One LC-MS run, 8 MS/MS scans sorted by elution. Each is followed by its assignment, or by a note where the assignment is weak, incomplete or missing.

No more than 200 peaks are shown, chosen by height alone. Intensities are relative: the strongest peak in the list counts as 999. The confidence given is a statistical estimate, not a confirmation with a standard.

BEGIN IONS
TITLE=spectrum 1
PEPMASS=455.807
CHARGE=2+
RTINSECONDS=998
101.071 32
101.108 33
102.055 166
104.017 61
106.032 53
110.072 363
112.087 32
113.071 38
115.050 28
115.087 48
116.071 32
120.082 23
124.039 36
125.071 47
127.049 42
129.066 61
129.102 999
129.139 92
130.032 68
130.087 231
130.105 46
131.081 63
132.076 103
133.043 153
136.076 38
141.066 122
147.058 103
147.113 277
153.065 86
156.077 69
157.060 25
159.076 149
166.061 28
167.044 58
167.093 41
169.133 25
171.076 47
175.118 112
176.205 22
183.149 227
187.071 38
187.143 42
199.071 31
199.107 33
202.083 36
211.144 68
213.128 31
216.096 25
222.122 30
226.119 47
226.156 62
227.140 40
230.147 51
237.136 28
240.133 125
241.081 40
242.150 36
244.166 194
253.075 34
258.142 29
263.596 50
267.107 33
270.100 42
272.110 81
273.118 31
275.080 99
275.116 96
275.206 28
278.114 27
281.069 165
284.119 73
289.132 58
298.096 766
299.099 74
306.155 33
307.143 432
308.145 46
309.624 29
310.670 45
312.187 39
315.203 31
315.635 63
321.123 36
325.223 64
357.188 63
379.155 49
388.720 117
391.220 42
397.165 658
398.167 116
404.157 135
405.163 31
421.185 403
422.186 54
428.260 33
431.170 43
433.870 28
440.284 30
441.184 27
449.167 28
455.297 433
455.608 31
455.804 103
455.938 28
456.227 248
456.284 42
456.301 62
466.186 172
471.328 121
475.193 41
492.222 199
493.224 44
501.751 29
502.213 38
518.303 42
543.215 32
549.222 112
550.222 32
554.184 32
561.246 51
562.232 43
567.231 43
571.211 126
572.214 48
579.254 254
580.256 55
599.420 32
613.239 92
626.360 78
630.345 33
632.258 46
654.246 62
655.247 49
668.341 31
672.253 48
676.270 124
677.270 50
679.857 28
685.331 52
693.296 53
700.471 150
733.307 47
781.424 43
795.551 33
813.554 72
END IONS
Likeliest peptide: PLTKPVKK 80%; or anything else 20%
Fragment assignments:
147.113: y1
275.206: y2
471.328: y4
599.420: y5
700.471: y6
813.554: y7
211.144: b2
440.284: b4
129.102: y1-H2O
130.087: y1-NH3
795.551: y7-H2O
183.149: a2
455.804: p(2+)
101.108: imm. K

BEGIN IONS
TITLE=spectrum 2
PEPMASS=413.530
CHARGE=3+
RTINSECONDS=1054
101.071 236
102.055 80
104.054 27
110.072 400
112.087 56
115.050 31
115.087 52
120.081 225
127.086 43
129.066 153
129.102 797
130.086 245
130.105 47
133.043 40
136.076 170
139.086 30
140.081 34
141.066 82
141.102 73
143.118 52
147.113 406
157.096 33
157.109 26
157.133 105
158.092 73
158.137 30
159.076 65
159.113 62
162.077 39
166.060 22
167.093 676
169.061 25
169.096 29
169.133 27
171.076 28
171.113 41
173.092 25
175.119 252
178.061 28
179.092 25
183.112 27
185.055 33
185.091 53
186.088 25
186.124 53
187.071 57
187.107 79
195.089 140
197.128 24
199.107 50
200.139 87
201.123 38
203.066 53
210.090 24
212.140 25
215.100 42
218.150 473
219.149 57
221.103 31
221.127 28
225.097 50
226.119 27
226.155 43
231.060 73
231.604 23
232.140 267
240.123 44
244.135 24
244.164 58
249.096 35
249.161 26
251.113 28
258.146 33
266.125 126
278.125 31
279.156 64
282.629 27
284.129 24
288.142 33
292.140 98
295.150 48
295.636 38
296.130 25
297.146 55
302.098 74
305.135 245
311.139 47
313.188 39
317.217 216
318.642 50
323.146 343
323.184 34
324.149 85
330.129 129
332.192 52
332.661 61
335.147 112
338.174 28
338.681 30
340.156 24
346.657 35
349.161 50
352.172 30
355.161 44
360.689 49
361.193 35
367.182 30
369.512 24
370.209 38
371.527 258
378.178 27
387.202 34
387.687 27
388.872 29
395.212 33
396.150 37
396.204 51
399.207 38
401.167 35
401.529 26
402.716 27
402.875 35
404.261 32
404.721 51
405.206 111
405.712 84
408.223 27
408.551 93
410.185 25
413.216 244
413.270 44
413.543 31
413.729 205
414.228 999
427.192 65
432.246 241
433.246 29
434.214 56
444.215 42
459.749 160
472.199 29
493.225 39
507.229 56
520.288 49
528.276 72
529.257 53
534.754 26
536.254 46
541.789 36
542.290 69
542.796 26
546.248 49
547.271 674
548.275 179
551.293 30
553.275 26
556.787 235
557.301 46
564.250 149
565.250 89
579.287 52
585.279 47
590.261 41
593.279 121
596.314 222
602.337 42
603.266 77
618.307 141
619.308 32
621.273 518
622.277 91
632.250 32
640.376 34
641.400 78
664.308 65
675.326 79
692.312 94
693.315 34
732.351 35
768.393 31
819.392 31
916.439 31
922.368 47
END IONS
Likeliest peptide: GAH(cam)PSGGADDVAK 65%; or (cam)-GAHPSGGADDVAK 10%; or anything else 25%
Fragment assignments (top candidate):
147.113: y1
218.150: y2
317.217: y3
159.113: y3(2+)
432.246: y4
547.271: y5
618.307: y6
675.326: y7
732.351: y8
819.392: y9
916.439: y10
129.066: b2
323.146: b3
162.077: b3(2+)
507.229: b5
564.250: b6
282.629: b6(2+)
621.273: b7
311.139: b7(2+)
692.312: b8
346.657: b8(2+)
922.368: b10
129.102: y1-H2O
130.086: y1-NH3
200.139: y2-H2O
201.123: y2-NH3
529.257: y5-H2O
305.135: b3-H2O
546.248: b6-H2O
603.266: b7-H2O
101.071: a2
295.150: a3
536.254: a6
593.279: a7
115.050: int GG
143.118: int VA-CO
157.096: int PS-CO
159.076: int AD-CO
171.113: int VA
185.091: int PS
186.088: int GGA
187.071: int AD
203.066: int DD-CO
231.060: int DD
266.125: int AH(cam)
292.140: int H(cam)P
302.098: int ADD
330.129: int DDV
401.167: int ADDV
110.072: imm. H
130.105: y1-H2O+i
324.149: b3+i
433.246: y4+i
548.275: y5+i
565.250: b6+i
619.308: y6+i
622.277: b7+i
693.315: b8+i

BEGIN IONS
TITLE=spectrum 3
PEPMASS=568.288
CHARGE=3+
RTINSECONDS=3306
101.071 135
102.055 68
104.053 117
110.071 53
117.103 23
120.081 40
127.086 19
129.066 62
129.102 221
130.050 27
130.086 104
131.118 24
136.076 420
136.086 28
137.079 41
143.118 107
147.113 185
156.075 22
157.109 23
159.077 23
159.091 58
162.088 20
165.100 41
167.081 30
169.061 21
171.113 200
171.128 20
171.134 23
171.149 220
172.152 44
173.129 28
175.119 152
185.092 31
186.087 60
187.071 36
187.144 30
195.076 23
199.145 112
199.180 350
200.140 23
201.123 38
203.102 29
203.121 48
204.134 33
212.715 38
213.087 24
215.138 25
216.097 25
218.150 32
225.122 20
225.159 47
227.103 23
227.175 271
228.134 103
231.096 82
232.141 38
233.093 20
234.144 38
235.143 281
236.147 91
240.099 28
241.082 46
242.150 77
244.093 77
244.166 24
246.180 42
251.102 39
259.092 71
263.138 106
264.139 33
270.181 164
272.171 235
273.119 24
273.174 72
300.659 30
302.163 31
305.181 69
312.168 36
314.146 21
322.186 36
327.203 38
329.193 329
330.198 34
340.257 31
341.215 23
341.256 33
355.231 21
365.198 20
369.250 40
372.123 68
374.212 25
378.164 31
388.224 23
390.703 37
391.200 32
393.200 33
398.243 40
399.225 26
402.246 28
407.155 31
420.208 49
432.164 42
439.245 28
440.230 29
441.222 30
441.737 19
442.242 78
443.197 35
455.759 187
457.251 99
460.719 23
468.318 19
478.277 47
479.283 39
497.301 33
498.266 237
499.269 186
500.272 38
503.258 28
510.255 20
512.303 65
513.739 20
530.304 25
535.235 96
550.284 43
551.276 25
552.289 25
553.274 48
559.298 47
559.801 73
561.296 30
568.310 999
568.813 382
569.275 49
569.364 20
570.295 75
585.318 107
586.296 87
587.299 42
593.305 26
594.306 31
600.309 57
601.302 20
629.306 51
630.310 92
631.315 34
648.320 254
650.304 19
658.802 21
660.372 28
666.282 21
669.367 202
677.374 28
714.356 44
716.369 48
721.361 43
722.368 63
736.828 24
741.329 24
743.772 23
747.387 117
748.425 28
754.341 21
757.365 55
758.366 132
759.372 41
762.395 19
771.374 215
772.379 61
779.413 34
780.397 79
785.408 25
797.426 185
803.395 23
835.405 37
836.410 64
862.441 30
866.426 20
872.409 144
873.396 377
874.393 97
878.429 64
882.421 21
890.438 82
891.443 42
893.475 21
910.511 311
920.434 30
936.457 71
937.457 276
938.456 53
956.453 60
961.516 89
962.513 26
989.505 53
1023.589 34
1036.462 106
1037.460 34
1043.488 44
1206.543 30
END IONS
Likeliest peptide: VAVVQYSGQGQQ(deam)QPGR 75%; or VAVVQYSGQGQ(deam)QQPGR 20%
Fragment assignments (top candidate):
175.119: y1
232.141: y2
329.193: y3
165.100: y3(2+)
457.251: y4
586.296: y5
714.356: y6
771.374: y7
956.453: y9
1043.488: y10
1206.543: y11
171.113: b2
270.181: b3
369.250: b4
660.372: b6
989.505: b10
157.109: y1-H2O
312.168: y3-NH3
439.245: y4-H2O
440.230: y4-NH3
754.341: y7-NH3
658.802: y12-H2O(2+)
758.366: y14-NH3(2+)
143.118: a2
341.256: a4
961.516: a10
273.119: int SGQ
314.146: int QGQ
327.203: int VVQ
391.200: int VQY
398.243: int AVVQ
101.071: imm. Q
136.076: imm. Y
137.079: imm. Y+i
330.198: y3+i
587.299: y5+i
772.379: y7+i
962.513: a10+i

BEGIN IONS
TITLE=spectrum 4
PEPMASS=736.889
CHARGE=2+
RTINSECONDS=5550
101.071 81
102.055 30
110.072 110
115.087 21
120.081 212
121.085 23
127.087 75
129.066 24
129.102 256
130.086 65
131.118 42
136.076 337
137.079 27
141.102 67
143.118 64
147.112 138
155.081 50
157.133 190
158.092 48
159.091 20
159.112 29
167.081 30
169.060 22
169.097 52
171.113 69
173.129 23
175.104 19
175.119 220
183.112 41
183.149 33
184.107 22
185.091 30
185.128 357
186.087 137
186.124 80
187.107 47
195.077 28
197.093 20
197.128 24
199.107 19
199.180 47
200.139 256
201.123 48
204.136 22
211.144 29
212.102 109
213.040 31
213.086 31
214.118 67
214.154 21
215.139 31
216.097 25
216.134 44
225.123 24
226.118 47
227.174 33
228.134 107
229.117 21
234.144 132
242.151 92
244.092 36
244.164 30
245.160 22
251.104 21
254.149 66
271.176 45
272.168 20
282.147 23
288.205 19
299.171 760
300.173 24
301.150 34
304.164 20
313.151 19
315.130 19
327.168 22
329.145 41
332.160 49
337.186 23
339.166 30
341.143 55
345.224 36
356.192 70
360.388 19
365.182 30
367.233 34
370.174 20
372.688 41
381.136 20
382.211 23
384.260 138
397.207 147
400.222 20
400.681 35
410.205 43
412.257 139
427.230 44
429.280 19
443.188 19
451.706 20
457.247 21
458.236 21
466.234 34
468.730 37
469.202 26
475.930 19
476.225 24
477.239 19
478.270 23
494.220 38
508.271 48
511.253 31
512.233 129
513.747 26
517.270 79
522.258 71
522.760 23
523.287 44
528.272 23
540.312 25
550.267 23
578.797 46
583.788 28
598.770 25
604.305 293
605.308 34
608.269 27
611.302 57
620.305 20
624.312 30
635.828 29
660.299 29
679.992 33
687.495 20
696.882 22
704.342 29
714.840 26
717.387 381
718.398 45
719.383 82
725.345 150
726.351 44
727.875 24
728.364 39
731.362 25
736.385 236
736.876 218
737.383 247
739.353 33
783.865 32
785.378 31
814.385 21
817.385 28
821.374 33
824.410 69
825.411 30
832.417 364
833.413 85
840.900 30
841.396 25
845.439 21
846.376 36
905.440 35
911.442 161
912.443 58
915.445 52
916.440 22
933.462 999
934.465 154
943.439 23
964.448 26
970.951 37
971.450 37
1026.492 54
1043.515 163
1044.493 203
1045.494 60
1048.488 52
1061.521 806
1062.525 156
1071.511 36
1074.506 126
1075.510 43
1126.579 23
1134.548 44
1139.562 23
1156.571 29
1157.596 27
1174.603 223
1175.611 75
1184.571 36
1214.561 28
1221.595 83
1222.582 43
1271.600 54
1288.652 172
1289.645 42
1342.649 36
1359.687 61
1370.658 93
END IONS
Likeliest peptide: IANLQTDLSD(cam)GLR 75%; or anything else 25%
Fragment assignments:
175.119: y1
288.205: y2
345.224: y3
517.270: y4
604.305: y5
717.387: y6
832.417: y7
933.462: y8
1061.521: y9
1174.603: y10
1288.652: y11
1359.687: y12
185.128: b2
299.171: b3
412.257: b4
540.312: b5
158.092: y1-NH3
915.445: y8-H2O
1043.515: y9-H2O
1044.493: y9-NH3
522.258: y9-H2O(2+)
578.797: y10-H2O(2+)
635.828: y11-H2O(2+)
1342.649: y12-NH3
282.147: b3-NH3
523.287: b5-NH3
157.133: a2
271.176: a3
384.260: a4
143.118: int GL-CO
171.113: int GL
173.129: int LS-CO
183.112: int LS-H2O
186.087: int AN
200.139: int NL-CO
201.123: int LS
214.154: int LQ-CO
228.134: int NL
229.117: int DL
242.151: int LQ
356.192: int NLQ
427.230: int ANLQ
101.071: imm. Q
300.173: b3+i
522.760: y9-H2O(2+)+i
605.308: y5+i
833.413: y7+i
916.440: y8-H2O+i
934.465: y8+i
1045.494: y9-NH3+i
1062.525: y9+i
1175.611: y10+i
1289.645: y11+i

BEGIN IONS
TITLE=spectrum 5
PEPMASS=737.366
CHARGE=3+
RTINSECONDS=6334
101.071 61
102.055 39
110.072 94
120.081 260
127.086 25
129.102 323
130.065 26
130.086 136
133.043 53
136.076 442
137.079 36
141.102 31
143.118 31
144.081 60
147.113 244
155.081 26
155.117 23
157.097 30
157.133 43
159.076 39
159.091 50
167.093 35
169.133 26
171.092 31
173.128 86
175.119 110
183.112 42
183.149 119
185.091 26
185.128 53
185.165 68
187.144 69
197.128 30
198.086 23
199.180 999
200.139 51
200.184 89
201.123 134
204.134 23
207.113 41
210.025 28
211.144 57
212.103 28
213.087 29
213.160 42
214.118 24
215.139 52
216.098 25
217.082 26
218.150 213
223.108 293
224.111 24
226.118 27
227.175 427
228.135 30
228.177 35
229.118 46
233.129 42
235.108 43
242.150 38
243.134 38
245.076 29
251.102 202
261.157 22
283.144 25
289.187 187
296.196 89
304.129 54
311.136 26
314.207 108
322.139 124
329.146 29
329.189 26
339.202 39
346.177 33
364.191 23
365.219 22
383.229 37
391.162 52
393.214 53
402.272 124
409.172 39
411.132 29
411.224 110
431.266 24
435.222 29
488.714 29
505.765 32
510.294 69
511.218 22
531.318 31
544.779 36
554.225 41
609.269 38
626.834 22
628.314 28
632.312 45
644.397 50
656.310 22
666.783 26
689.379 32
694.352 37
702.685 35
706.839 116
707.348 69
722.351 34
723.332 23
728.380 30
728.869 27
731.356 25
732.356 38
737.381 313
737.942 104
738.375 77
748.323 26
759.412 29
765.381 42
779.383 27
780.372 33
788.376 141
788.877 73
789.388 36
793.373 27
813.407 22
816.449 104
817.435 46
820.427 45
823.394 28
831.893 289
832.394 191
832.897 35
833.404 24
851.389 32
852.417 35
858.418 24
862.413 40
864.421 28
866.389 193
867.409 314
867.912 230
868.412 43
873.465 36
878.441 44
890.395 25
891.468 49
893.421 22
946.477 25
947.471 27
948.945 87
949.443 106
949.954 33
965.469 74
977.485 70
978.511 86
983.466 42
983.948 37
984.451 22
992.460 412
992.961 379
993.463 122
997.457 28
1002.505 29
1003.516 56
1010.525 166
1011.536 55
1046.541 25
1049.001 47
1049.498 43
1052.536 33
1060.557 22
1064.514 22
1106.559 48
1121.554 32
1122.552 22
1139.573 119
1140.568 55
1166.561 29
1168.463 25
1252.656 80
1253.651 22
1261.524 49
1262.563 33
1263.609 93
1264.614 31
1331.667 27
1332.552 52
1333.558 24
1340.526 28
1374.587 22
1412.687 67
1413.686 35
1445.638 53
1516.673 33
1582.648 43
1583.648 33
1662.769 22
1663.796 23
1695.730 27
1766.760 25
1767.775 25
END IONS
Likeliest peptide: LLSYASYC(cam)IEHGD(cam)LELAAK 50%; or LLSYASYC(cam)IEH(cam)GDLELAAK 20%; or anything else 30%
Fragment assignments (top candidate):
147.113: y1
218.150: y2
289.187: y3
402.272: y4
531.318: y5
644.397: y6
816.449: y7
873.465: y8
1010.525: y9
505.765: y9(2+)
1139.573: y10
1252.656: y11
626.834: y11(2+)
1412.687: y12
706.839: y12(2+)
788.376: y13(2+)
1662.769: y14
831.893: y14(2+)
867.409: y15(2+)
948.945: y16(2+)
992.460: y17(2+)
1049.001: y18(2+)
227.175: b2
314.207: b3
129.102: y1-H2O
130.086: y1-NH3
200.139: y2-H2O
201.123: y2-NH3
1121.554: y10-H2O
983.948: y17-NH3(2+)
296.196: b3-H2O
199.180: a2
731.356: p-H2O(3+)
157.133: int LA-CO
159.076: int AS
185.128: int LA
207.113: int YA-CO
215.139: int IE-CO
223.108: int SY-CO
235.108: int YA
243.134: int IE
251.102: int SY
304.129: int SYA-H2O
322.139: int SYA
409.172: int SYAS
411.132: int SYC(cam)
435.222: int LSYA
102.055: imm. E
110.072: imm. H
133.043: imm. C(cam)
136.076: imm. Y
137.079: imm. Y+i
200.184: a2+i
224.111: int SY-CO+i
228.177: b2+i
707.348: y12(2+)+i
788.877: y13(2+)+i
832.394: y14(2+)+i
832.897: y14(2+)+2i
833.404: y14(2+)+3i
867.912: y15(2+)+i
868.412: y15(2+)+2i
949.443: y16(2+)+i
984.451: y17-NH3(2+)+i
992.961: y17(2+)+i
993.463: y17(2+)+2i
1011.536: y9+i
1049.498: y18(2+)+i
1122.552: y10-H2O+i
1140.568: y10+i
1253.651: y11+i
1413.686: y12+i

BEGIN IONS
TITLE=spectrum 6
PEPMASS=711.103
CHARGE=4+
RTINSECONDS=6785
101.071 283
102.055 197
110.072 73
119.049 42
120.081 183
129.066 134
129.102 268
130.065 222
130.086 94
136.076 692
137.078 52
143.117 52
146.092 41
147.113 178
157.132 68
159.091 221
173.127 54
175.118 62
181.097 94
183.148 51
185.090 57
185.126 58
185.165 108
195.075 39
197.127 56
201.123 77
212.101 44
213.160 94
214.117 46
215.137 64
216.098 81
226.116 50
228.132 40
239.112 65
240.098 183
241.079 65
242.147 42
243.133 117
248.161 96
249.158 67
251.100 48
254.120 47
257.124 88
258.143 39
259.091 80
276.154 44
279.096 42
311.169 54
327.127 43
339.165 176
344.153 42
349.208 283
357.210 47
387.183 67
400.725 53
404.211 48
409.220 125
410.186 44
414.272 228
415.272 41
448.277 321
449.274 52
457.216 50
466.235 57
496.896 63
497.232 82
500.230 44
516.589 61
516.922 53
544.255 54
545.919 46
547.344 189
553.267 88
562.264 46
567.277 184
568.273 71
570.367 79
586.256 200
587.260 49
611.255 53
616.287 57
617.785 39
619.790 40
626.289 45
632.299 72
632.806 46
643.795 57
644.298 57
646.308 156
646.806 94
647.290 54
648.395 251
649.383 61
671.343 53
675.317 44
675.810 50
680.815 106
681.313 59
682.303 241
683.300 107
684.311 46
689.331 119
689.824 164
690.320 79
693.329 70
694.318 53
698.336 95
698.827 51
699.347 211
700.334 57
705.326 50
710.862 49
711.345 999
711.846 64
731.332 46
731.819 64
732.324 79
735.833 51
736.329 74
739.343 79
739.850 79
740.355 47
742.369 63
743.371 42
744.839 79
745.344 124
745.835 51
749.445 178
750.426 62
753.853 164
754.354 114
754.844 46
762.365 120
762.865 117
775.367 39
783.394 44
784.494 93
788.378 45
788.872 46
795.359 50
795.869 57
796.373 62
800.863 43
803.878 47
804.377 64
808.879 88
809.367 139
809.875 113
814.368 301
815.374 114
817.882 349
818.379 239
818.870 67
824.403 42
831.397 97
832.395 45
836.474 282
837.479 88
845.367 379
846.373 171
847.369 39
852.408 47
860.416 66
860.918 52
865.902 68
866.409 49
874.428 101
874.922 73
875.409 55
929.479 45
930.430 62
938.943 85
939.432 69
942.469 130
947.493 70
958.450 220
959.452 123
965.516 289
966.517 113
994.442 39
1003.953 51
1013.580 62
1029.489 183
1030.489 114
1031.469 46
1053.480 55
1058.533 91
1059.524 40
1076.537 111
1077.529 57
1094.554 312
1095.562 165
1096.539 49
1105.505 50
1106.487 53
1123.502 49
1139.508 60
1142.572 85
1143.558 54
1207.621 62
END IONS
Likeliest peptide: NREE(cam)LDKYWSQQIEESTTVVTTK 25%; or NRE(cam)ELDKYWSQQIEESTTVVTTK 25%; or (cam)-NREELDKYWSQQIEESTTVVTTK 20%; or anything else 30%
Fragment assignments (top candidate):
147.113: y1
248.161: y2
349.208: y3
448.277: y4
547.344: y5
648.395: y6
749.445: y7
836.474: y8
965.516: y9
1094.554: y10
586.256: b4
699.347: b5
814.368: b6
942.469: b7
553.267: b8(2+)
646.308: b9(2+)
689.824: b10(2+)
753.853: b11(2+)
817.882: b12(2+)
874.428: b13(2+)
938.943: b14(2+)
129.102: y1-H2O
130.086: y1-NH3
1076.537: y10-H2O
860.416: y15-NH3(2+)
680.815: b10-H2O(2+)
744.839: b11-H2O(2+)
745.344: b11-NH3(2+)
808.879: b12-H2O(2+)
809.367: b12-NH3(2+)
865.902: b13-NH3(2+)
930.430: b14-NH3(2+)
1139.508: b18-NH3(2+)
671.343: a5
173.127: int TV-CO
201.123: int TV
215.137: int IE-CO
216.098: int SQ
243.133: int IE
257.124: int QQ
259.091: int EE
101.071: imm. Q
102.055: imm. E
136.076: imm. Y
159.091: imm. W
137.078: imm. Y+i
587.260: b4+i
646.806: b9(2+)+i
681.313: b10-H2O(2+)+i
690.320: b10(2+)+i
754.354: b11(2+)+i
809.875: b12-NH3(2+)+i
815.374: b6+i
818.379: b12(2+)+i
837.479: y8+i
860.918: y15-NH3(2+)+i
866.409: b13-NH3(2+)+i
874.922: b13(2+)+i
966.517: y9+i
1095.562: y10+i

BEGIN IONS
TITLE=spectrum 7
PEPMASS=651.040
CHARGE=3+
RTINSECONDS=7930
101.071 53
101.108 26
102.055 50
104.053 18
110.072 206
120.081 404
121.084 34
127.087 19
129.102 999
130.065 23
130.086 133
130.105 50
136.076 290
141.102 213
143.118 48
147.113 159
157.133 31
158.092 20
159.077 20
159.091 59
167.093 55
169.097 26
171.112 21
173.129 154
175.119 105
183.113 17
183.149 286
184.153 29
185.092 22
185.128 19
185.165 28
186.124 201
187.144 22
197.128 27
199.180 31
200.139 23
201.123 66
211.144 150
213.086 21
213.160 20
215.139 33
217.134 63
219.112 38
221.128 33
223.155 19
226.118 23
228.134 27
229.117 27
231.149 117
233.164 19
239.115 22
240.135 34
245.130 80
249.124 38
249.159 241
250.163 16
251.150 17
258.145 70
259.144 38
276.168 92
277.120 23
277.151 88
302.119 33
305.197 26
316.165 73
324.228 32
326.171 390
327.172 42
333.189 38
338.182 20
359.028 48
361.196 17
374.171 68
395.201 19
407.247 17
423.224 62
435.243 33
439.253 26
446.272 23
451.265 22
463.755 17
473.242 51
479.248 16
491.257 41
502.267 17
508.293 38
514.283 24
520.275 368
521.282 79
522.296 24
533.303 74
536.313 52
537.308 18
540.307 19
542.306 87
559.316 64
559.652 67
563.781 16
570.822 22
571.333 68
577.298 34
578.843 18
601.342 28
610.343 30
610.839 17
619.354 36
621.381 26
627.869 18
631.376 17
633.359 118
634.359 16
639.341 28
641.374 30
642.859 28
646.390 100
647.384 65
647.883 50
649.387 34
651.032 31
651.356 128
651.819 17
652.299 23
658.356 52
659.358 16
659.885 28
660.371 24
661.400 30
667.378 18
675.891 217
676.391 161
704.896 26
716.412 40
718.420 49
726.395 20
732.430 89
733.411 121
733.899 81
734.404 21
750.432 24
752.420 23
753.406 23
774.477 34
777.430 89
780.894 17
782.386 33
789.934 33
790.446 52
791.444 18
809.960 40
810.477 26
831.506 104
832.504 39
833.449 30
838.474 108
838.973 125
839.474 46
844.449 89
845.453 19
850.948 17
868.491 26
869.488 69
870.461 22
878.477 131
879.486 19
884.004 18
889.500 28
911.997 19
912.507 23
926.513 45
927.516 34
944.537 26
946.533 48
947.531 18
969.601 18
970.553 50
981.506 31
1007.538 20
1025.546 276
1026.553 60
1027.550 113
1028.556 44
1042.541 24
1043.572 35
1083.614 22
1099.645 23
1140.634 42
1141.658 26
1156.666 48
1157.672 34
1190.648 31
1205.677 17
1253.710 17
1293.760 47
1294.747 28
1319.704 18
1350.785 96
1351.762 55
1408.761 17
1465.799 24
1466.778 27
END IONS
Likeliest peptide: KFPLDPLITH(cam)VLPFEK 65%; or KFPLD(cam)PLITHVLPFEK 5%; or anything else 30%
Fragment assignments (top candidate):
147.113: y1
423.224: y3
520.275: y4
633.359: y5
732.430: y6
926.513: y7
463.755: y7(2+)
1027.550: y8
514.283: y8(2+)
1140.634: y9
570.822: y9(2+)
1253.710: y10
1350.785: y11
675.891: y11(2+)
1465.799: y12
733.411: y12(2+)
789.934: y13(2+)
559.316: y14(3+)
911.997: y15(2+)
276.168: b2
601.342: b5
610.343: b10(2+)
659.885: b11(2+)
716.412: b12(2+)
838.474: b14(2+)
129.102: y1-H2O
130.086: y1-NH3
258.145: y2-H2O
502.267: y4-H2O
667.378: y11-NH3(2+)
259.144: b2-NH3
101.108: a1
324.228: int PLI
326.171: int PLD
374.171: int PFE
395.201: int TH(cam)V
439.253: int LDPL
473.242: int FPLD
619.354: int PLITH(cam)
649.387: int PLDPLI
718.420: int PLITH(cam)V
102.055: imm. E
110.072: imm. H
120.081: imm. F
121.084: imm. F+i
130.105: y1-H2O+i
327.172: int PLD+i
521.282: y4+i
559.652: y14(3+)+i
610.839: b10(2+)+i
634.359: y5+i
676.391: y11(2+)+i
838.973: b14(2+)+i
839.474: b14(2+)+2i
927.516: y7+i
1028.556: y8+i

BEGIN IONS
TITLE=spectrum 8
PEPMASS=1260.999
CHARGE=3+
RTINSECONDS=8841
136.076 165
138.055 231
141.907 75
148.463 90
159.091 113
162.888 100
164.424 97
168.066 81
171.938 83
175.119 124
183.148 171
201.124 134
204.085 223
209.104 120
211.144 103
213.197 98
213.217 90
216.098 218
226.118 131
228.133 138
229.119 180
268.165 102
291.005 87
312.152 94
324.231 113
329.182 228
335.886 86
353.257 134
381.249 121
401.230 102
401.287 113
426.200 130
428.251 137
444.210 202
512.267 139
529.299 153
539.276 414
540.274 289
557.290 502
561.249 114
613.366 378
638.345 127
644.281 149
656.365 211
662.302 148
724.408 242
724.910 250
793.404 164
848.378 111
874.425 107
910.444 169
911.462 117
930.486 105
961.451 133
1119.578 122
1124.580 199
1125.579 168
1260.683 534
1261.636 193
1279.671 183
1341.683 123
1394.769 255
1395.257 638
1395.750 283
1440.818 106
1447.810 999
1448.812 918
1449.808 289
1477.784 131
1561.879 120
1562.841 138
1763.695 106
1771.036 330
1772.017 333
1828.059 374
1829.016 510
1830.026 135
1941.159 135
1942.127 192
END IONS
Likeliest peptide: EVTNLVATYPQ(deam)GFMTWLGPIIPIITLC(cam)HPDIIR with an M+1 precursor 90%
Fragment assignments:
175.119: y1
401.287: y3
613.366: y5
910.444: y7
512.267: y8(2+)
1124.580: y9
1447.810: y12
724.408: y12(2+)
1771.036: y15
1828.059: y16
1941.159: y17
1395.257: y24(2+)
1562.841: y27(2+)
229.119: b2
444.210: b4
557.290: b5
656.365: b6
312.152: b3-H2O
426.200: b4-H2O
539.276: b5-H2O
638.345: b6-H2O
201.124: a2
529.299: a5
183.148: int PI-CO
211.144: int PI
216.098: int TN
228.133: int NL
268.165: int LGP
324.231: int PII
329.182: int TNL
381.249: int LGPI
428.251: int VTNL
136.076: imm. Y
159.091: imm. W
540.274: b5-H2O+i
724.910: y12(2+)+i
1125.579: y9+i
1395.750: y24(2+)+i
1448.812: y12+i
1449.808: y12+2i

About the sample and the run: In terms of species, the sample is from Mus musculus. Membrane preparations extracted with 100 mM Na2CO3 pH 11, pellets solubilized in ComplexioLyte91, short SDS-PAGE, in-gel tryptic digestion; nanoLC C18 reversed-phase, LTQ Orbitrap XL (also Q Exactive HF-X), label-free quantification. Digestion protease: trypsin.